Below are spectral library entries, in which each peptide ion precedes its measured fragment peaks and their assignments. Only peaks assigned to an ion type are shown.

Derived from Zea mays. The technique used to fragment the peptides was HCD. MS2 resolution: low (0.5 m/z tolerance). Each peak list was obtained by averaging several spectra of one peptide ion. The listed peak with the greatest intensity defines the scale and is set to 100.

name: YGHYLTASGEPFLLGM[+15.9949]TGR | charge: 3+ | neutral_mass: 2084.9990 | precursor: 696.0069
[175.15]=23.3 y1
[358.25]=49.8 b3
[504.44]=22.0 y9(2+)
[537.26]=100.0 y5
[538.29]=42.4 y5 13C
[634.37]=23.1 b5
[650.42]=72.8 y6
[651.44]=23.4 y6 13C
[735.47]=30.7 b6
[763.51]=58.5 y7
[764.56]=24.9 y7 13C
[806.58]=25.4 b7
[893.62]=24.9 b8 or y8-17
[910.54]=23.2 y8
[922.55]=23.7 a9
[1007.60]=29.4 y9
[1079.53]=63.1 b10
[1080.56]=38.5 b10 13C
Est. probability: 99%